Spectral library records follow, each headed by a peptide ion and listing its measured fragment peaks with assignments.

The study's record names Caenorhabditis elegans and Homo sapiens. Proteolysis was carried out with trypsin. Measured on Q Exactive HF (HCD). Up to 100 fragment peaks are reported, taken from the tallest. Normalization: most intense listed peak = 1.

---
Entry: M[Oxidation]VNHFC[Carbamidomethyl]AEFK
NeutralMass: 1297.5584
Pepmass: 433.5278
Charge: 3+
x: [99.0921, 100.0760, 101.0716, 101.1077, 102.0553, 110.0717, 116.0170, 120.0811, 127.0870, 129.1026, 130.0502, 130.0866, 133.0431, 136.0758, 147.1130, 155.1178, 156.0767, 165.1026, 169.0980, 169.1333, 175.1198, 183.1130, 187.1442, 197.1286, 201.0870, 201.1234, 203.6138, 204.0805, 210.0563, 211.1084, 213.0323, 217.6114, 219.1162, 224.1130, 227.1001, 229.1185, 231.1130, 232.0759, 235.0835, 240.6215, 252.1084, 260.1976, 276.1711, 277.1189, 277.1498, 284.1840, 285.1343, 288.1338, 291.1464, 294.1814, 297.1561, 299.6607, 308.1066, 325.6568, 333.1675, 334.6330, 344.1332, 354.2144, 357.1632, 361.1171, 361.1677, 361.2224, 371.1599, 371.2397, 389.1584, 390.2252, 399.1785, 401.1861, 405.2125, 406.6807, 412.1924, 415.1708, 416.2035, 417.1874, 423.2240, 453.1902, 457.2049, 469.7117, 470.3101, 471.2000, 494.2626, 500.7040, 508.1811, 509.7111, 518.2219, 526.7379, 531.7285, 536.2258, 564.2546, 567.3628, 581.2668, 581.7606, 637.2683, 638.4023, 645.2510, 654.2909, 668.2658, 739.2962, 801.3604, 868.3408]
rel: [0.029, 0.019, 0.024, 0.030, 0.084, 0.233, 0.040, 1.000, 0.085, 0.377, 0.018, 0.273, 0.132, 0.035, 0.365, 0.118, 0.021, 0.056, 0.024, 0.102, 0.037, 0.064, 0.065, 0.034, 0.038, 0.140, 0.176, 0.033, 0.038, 0.022, 0.020, 0.042, 0.107, 0.021, 0.018, 0.058, 0.023, 0.058, 0.087, 0.017, 0.059, 0.023, 0.065, 0.017, 0.053, 0.099, 0.037, 0.019, 0.041, 0.434, 0.070, 0.021, 0.034, 0.083, 0.035, 0.019, 0.018, 0.039, 0.119, 0.095, 0.161, 0.020, 0.130, 0.151, 0.030, 0.020, 0.028, 0.028, 0.123, 0.062, 0.061, 0.021, 0.044, 0.051, 0.045, 0.020, 0.022, 0.064, 0.030, 0.044, 0.121, 0.027, 0.034, 0.031, 0.024, 0.031, 0.036, 0.017, 0.018, 0.170, 0.067, 0.036, 0.018, 0.086, 0.029, 0.141, 0.038, 0.021, 0.092, 0.036]
ann: [null, null, null, "immonium K", "immonium E", "immonium H", null, "immonium F", null, "y1-H2O", null, "y1-NH3", "immonium C(cam)", null, "y1", null, null, null, null, null, null, "b2-CH4SO", null, null, "internal-AE", null, null, "internal-C[Carbamidomethyl]A-CO", null, null, null, null, "a2", "internal-NH-CO", null, null, null, "internal-C[Carbamidomethyl]A", null, null, "internal-NH", null, "y2-H2O", "internal-EF", null, null, "internal-HF", null, null, "y2", "b3-CH4SO", null, "internal-FC[Carbamidomethyl]", null, null, null, null, null, null, "internal-C[Carbamidomethyl]AE", null, null, null, null, null, null, "internal-NHF", "y6²⁺", "y3-H2O", null, "precursor-CH4SO³⁺", null, null, null, "y3", null, null, "y7²⁺", null, null, "y4", null, null, null, "y8-NH3²⁺", "y8²⁺", null, null, null, null, null, null, "y5-NH3", null, null, "y5", null, null, "y6", null]
Reliability: high, 99%

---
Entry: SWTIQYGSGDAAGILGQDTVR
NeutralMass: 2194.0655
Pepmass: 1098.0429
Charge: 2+
x: [157.4050, 159.0916, 169.1340, 175.1192, 187.0871, 187.1444, 197.1284, 198.0879, 212.1034, 215.1393, 240.0981, 242.1502, 246.1259, 247.1078, 258.1085, 264.1350, 267.1091, 270.1230, 274.1188, 274.1871, 275.1264, 288.1337, 289.1619, 292.1295, 313.1883, 325.1872, 329.1612, 331.1404, 343.1987, 347.1717, 357.1558, 359.1674, 361.1519, 375.1667, 375.2350, 376.1967, 419.1603, 442.2435, 452.2307, 460.2591, 467.2213, 470.2398, 475.1974, 480.1773, 485.2149, 488.2522, 489.2800, 490.2665, 493.2080, 495.2202, 520.2190, 588.3560, 590.2245, 591.2041, 598.3001, 614.2958, 616.3085, 618.3220, 642.2885, 644.3093, 662.2464, 675.3438, 717.3988, 743.3536, 761.3691, 771.3996, 779.3727, 788.4277, 831.4351, 845.4100, 852.4227, 853.4257, 901.5118, 930.4935, 951.5006, 952.4980, 958.5334, 1029.5693, 1034.5189, 1044.5471, 1045.5551, 1100.6074, 1215.6375, 1272.6553, 1328.6583, 1359.6859, 1398.6968, 1416.7089, 1418.6968, 1561.7518, 1562.7362, 1579.7749, 1672.7958, 1689.8145, 1690.8146, 1707.8307, 1820.9125, 1821.8872, 1921.9807, 1922.9581]
rel: [0.030, 0.138, 0.034, 0.239, 0.088, 0.210, 0.045, 0.030, 0.030, 0.184, 0.180, 0.137, 0.202, 0.033, 0.206, 0.064, 0.035, 0.031, 0.576, 0.060, 0.055, 0.056, 0.033, 0.082, 0.028, 0.063, 0.034, 0.062, 0.156, 0.032, 0.635, 0.039, 0.030, 0.577, 0.386, 0.210, 0.031, 0.076, 0.028, 0.039, 0.046, 0.268, 0.029, 0.032, 0.039, 0.083, 0.134, 0.143, 0.035, 0.071, 0.031, 0.050, 0.028, 0.051, 0.090, 0.089, 0.056, 0.056, 0.158, 0.040, 0.034, 0.454, 0.041, 0.028, 0.043, 0.033, 0.032, 0.434, 0.110, 0.049, 0.028, 0.035, 0.087, 0.036, 0.043, 0.050, 0.423, 0.278, 0.028, 0.039, 0.049, 0.537, 0.113, 0.296, 0.042, 0.240, 0.062, 1.000, 0.080, 0.057, 0.047, 0.793, 0.033, 0.079, 0.227, 0.327, 0.074, 0.060, 0.037, 0.031]
ann: [null, "immonium W", null, "y1", null, "internal-TI-CO", "internal-TI-H2O", null, null, "internal-TI", null, "internal-IQ", "a2", null, "internal-DAA", "internal-QY-CO", null, "internal-WT-H2O", "b2", "y2", null, "internal-WT", null, "internal-QY", "internal-AAGI", "internal-TIQ-H2O", null, null, "internal-TIQ", "a3", "b3-H2O", null, null, "b3", "y3", null, null, null, null, "a4", null, "b4-H2O", null, null, null, "b4", null, "y4", null, null, null, null, null, null, "b5-H2O", null, "b5", "y5", null, null, null, "y6", null, null, "b6-H2O", "y7-NH3", "b6", "y7", null, "y17-H2O²⁺", null, null, "y8", null, null, null, "y9", "y10", null, null, null, "y11", "y12", "y13", null, "y14", "y15-H2O", "y15", null, "y16-H2O", "y16-NH3", "y16", null, "y17-H2O", "y17-NH3", "y17", "y18", null, "y19", null]
Reliability: high, 99%

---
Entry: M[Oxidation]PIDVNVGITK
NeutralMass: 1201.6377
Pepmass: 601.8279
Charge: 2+
x: [84.0450, 84.0815, 86.0971, 101.0715, 102.0555, 110.0719, 120.0481, 120.0808, 125.0712, 127.0869, 129.1025, 130.0654, 130.0865, 133.0432, 136.0760, 143.1183, 147.1130, 153.1025, 157.1340, 159.0903, 159.1132, 171.1131, 173.1288, 175.1192, 181.0973, 183.1131, 183.1494, 185.1281, 185.1652, 187.1068, 187.1442, 197.1291, 199.1073, 199.1811, 200.0747, 201.1237, 211.1445, 212.1032, 213.1601, 214.1191, 215.1393, 217.1012, 221.1285, 228.0690, 229.1187, 230.1505, 240.1338, 241.1194, 244.1663, 245.0957, 248.1604, 258.1447, 266.1508, 271.1403, 272.1610, 276.1684, 282.1819, 294.1825, 308.1609, 326.1711, 329.1442, 336.1561, 340.1694, 358.1801, 361.2458, 364.1501, 373.2141, 384.2220, 389.2388, 409.2068, 418.2664, 428.2115, 442.2084, 452.2187, 484.7743, 485.2380, 517.3350, 528.3080, 560.8219, 569.8273, 572.2812, 592.8192, 598.3216, 614.3524, 622.3192, 631.3766, 686.3183, 705.3323, 726.4247, 730.4447, 778.4111, 796.4219, 806.3873, 824.4033, 845.4756, 891.4969, 902.4180, 903.4309, 958.5611, 1055.6230]
rel: [0.084, 0.269, 1.000, 0.118, 0.089, 0.162, 0.079, 0.186, 0.071, 0.076, 0.458, 0.150, 0.452, 0.069, 0.137, 0.117, 0.624, 0.128, 0.072, 0.092, 0.058, 0.226, 0.066, 0.225, 0.461, 0.090, 0.441, 0.113, 0.084, 0.090, 0.086, 0.057, 0.075, 0.124, 0.075, 0.221, 0.167, 0.081, 0.058, 0.131, 0.089, 0.160, 0.060, 0.116, 0.065, 0.164, 0.062, 0.069, 0.109, 0.260, 0.690, 0.101, 0.072, 0.093, 0.060, 0.071, 0.076, 0.229, 0.055, 0.125, 0.126, 0.099, 0.064, 0.252, 0.100, 0.110, 0.070, 0.066, 0.056, 0.074, 0.376, 0.082, 0.059, 0.179, 0.057, 0.079, 0.175, 0.236, 0.083, 0.657, 0.055, 0.068, 0.056, 0.056, 0.089, 0.334, 0.073, 0.092, 0.063, 0.179, 0.190, 0.066, 0.097, 0.056, 0.534, 0.097, 0.058, 0.340, 0.263, 0.123]
ann: [null, "immonium K-NH3", "immonium L/I", null, null, null, "a1", null, null, null, "y1-H2O", null, "y1-NH3", null, null, null, "y1", null, null, null, null, null, null, null, "b2-CH4SO", null, null, null, null, null, null, null, null, null, null, null, null, null, null, null, null, "a2", null, null, null, "y2-H2O", null, null, null, "b2", "y2", null, null, "internal-NVG", "internal-GIT", null, null, "b3-CH4SO", null, "internal-PID", "internal-DVN", null, "b3-H2O", "b3", "y3", null, null, "internal-NVGI", null, "b4-CH4SO", "y4", "internal-DVNV", null, null, null, null, "y5", "y10²⁺", null, "precursor-CH4SO²⁺", "b5", "precursor-H2O²⁺", null, "y6-NH3", "b6-CH4SO", "y6", "b6", null, null, "y7", "b8-CH4SO", null, null, "b8-H2O", "y8", "b9-CH4SO", null, null, "y9", "y10"]
Reliability: high, 99%

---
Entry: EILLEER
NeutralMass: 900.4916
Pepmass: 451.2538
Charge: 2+
x: [67.5287, 70.0659, 72.0814, 74.0608, 76.8861, 84.0452, 84.0815, 84.4945, 86.0971, 102.0556, 106.8493, 110.0718, 115.0870, 116.0711, 120.0814, 127.0869, 129.0661, 129.1027, 130.0660, 130.0865, 136.0760, 147.1133, 157.1347, 158.0926, 170.1176, 171.1494, 173.1289, 175.1192, 197.1290, 198.1257, 199.1079, 199.1807, 210.0590, 215.1391, 225.1241, 226.1199, 227.1760, 238.3210, 243.1344, 244.1309, 261.1571, 269.1259, 273.6495, 287.1355, 304.1616, 338.2071, 356.2174, 358.2225, 377.8486, 398.1707, 415.1947, 416.1811, 433.2043, 529.2651, 546.1980, 546.2880, 642.3394, 659.3734, 743.4435]
rel: [0.013, 0.169, 0.068, 0.028, 0.014, 0.061, 0.053, 0.015, 1.000, 0.062, 0.016, 0.045, 0.043, 0.028, 0.070, 0.020, 0.083, 0.061, 0.016, 0.032, 0.047, 0.046, 0.016, 0.047, 0.036, 0.015, 0.032, 0.235, 0.262, 0.019, 0.019, 0.142, 0.043, 0.604, 0.052, 0.065, 0.053, 0.015, 0.146, 0.017, 0.023, 0.016, 0.017, 0.033, 0.292, 0.046, 0.022, 0.014, 0.015, 0.025, 0.050, 0.029, 0.332, 0.019, 0.012, 0.388, 0.020, 0.414, 0.017]
ann: [null, null, null, null, null, "immonium E-H2O", null, null, "immonium L/I", "a1", null, null, null, null, null, null, null, null, null, null, null, null, null, "y1-NH3", null, null, null, "y1", null, null, null, "internal-IL-CO", null, "a2", "b2-H2O", null, "internal-IL", null, "b2", null, null, null, "y4²⁺", "y2-NH3", "y2", "b3-H2O", "b3", null, null, null, "y3-H2O", "y3-NH3", "y3", "y4-NH3", null, "y4", null, "y5", null]
Reliability: fairly high, 95%

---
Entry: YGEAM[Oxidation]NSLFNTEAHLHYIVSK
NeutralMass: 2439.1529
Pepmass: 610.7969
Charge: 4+
x: [169.1338, 173.1287, 175.1189, 183.1487, 185.0931, 185.1655, 186.0872, 187.0718, 187.1447, 193.0969, 197.1286, 198.0873, 199.1808, 201.0877, 201.1235, 211.1444, 215.1395, 216.1354, 217.0966, 219.1495, 221.0927, 223.1562, 229.1178, 233.1650, 234.1452, 251.1501, 258.1084, 260.1974, 261.1611, 262.0874, 262.1187, 273.1349, 284.1978, 297.1217, 301.1295, 302.7052, 310.2130, 327.1318, 333.2146, 350.1351, 369.1862, 371.1512, 373.2107, 376.1404, 385.1455, 387.1706, 388.6849, 412.1455, 419.1867, 421.1708, 427.2289, 430.1861, 446.2965, 448.1988, 460.7143, 461.2174, 489.2272, 496.2355, 498.7903, 545.2650, 559.2992, 568.2112, 618.8003, 619.3036, 649.3436, 666.3398, 667.8671, 675.3467, 675.8444, 693.3618, 694.3737, 697.3765, 697.8619, 698.3669, 706.3719, 707.3615, 721.4068, 746.4166, 751.2743, 760.3943, 760.9020, 769.2837, 771.3925, 779.9036, 809.4550, 810.4813, 811.4838, 813.3667, 816.4070, 822.4134, 823.4025, 824.4024, 824.9288, 859.5056, 920.4271, 996.5643, 1006.5990, 1067.5994, 1113.5254, 1196.6388]
rel: [0.397, 0.350, 0.431, 0.396, 0.157, 0.139, 0.237, 0.155, 0.310, 0.142, 0.250, 0.165, 0.137, 0.222, 0.257, 0.178, 0.204, 0.350, 0.176, 0.251, 0.234, 0.207, 0.137, 0.269, 1.000, 0.340, 0.178, 0.199, 0.182, 0.169, 0.244, 0.183, 0.146, 0.131, 0.306, 0.180, 0.139, 0.131, 0.587, 0.197, 0.143, 0.133, 0.159, 0.339, 0.131, 0.154, 0.330, 0.167, 0.142, 0.244, 0.138, 0.247, 0.182, 0.144, 0.170, 0.253, 0.145, 0.183, 0.134, 0.286, 0.313, 0.200, 0.416, 0.571, 0.286, 0.155, 0.148, 0.355, 0.367, 0.146, 0.146, 0.243, 0.294, 0.325, 0.377, 0.149, 0.230, 0.303, 0.172, 0.278, 0.447, 0.218, 0.146, 0.419, 0.140, 0.149, 0.233, 0.175, 0.171, 0.179, 0.184, 0.280, 0.165, 0.187, 0.150, 0.210, 0.208, 0.135, 0.159, 0.162]
ann: [null, null, null, null, null, null, null, null, null, "a2", null, null, null, null, null, null, "y4-NH3²⁺", "y2-H2O", null, null, "b2", null, null, null, "y2", null, "internal-GEA", null, null, null, null, null, null, null, null, null, null, null, "y3", "b3", null, null, null, null, null, null, null, null, null, "b4", null, null, "y4", null, null, null, null, null, "y8²⁺", null, null, "b5", null, null, "y11²⁺", null, null, null, null, null, null, "y12-H2O²⁺", "y12-NH3²⁺", "y12-NH3²⁺ M+1", "y12²⁺", null, null, "y6", "b7-H2O", null, null, "b7", "y13-NH3²⁺", "y13²⁺", null, null, null, null, null, null, null, null, null, "y7", null, "y8", null, "y9", null, "y10"]
Reliability: high, 99%

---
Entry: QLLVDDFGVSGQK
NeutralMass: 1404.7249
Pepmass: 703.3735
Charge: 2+
x: [101.0714, 102.0556, 104.0535, 110.0718, 115.0873, 120.0811, 129.0663, 129.1025, 130.0659, 130.0868, 136.0759, 141.0661, 141.1026, 143.0820, 143.1183, 147.1130, 152.0573, 155.0820, 157.0973, 157.1340, 159.0765, 159.0921, 166.0614, 169.0976, 169.1339, 171.0767, 171.1133, 173.1295, 175.1195, 180.1019, 183.1134, 183.1500, 185.0918, 185.1292, 185.1653, 186.1234, 187.0714, 187.1091, 196.1446, 197.1288, 199.1081, 199.1812, 200.1404, 201.1231, 204.1351, 213.0871, 213.1608, 214.1554, 215.1390, 219.1139, 223.1555, 224.1382, 225.1239, 226.1198, 227.1762, 228.1352, 233.1650, 235.1198, 240.1338, 242.1500, 244.0938, 244.1655, 245.1292, 251.1502, 258.1455, 260.1970, 261.1264, 261.1581, 284.1248, 304.1721, 311.1724, 317.2195, 322.1868, 332.1948, 337.2235, 338.2100, 341.2193, 355.2355, 359.1722, 400.2211, 419.2264, 435.2719, 463.2652, 518.2944, 538.2621, 555.3284, 555.8306, 575.3141, 666.3417, 675.3850, 694.3697, 722.3859, 788.4660, 837.4128, 910.4341, 952.4355, 1051.5010, 1057.5002, 1164.5864, 1170.5732]
rel: [0.238, 0.200, 0.119, 1.000, 0.106, 0.746, 0.133, 0.548, 0.088, 0.358, 0.535, 0.091, 0.147, 0.079, 0.080, 0.625, 0.074, 0.096, 0.072, 0.201, 0.113, 0.151, 0.193, 0.270, 0.124, 0.075, 0.111, 0.095, 0.371, 0.146, 0.110, 0.082, 0.077, 0.102, 0.223, 0.076, 0.095, 0.121, 0.270, 0.462, 0.078, 0.141, 0.180, 0.168, 0.082, 0.073, 0.140, 0.562, 0.164, 0.089, 0.280, 0.197, 0.092, 0.100, 0.096, 0.284, 0.156, 0.733, 0.244, 0.349, 0.093, 0.186, 0.090, 0.339, 0.160, 0.090, 0.095, 0.078, 0.084, 0.090, 0.123, 0.085, 0.481, 0.128, 0.104, 0.175, 0.141, 0.227, 0.141, 0.142, 0.365, 0.086, 0.129, 0.088, 0.087, 0.118, 0.125, 0.182, 0.077, 0.344, 0.142, 0.198, 0.077, 0.122, 0.097, 0.344, 0.230, 0.256, 0.189, 0.131]
ann: ["a1", null, null, null, null, "immonium F", null, "y1-H2O", null, "y1-NH3", null, null, null, null, null, "y1", null, null, null, null, null, null, null, null, null, null, null, null, null, null, null, null, null, null, null, null, null, null, null, null, null, null, null, null, null, null, null, "a2", null, null, null, "b2-H2O", "b2-NH3", null, null, null, null, null, null, "b2", null, null, null, null, "y2-NH3", null, null, null, null, null, null, null, null, "y3", "b3-H2O", "b3-NH3", null, "b3", null, null, "y4", null, null, "y5", null, null, null, "y6", "b6-H2O", null, "precursor-H2O²⁺", "y7", null, "y8", null, "y9", "y10", null, "y11", null]
Reliability: high, 99%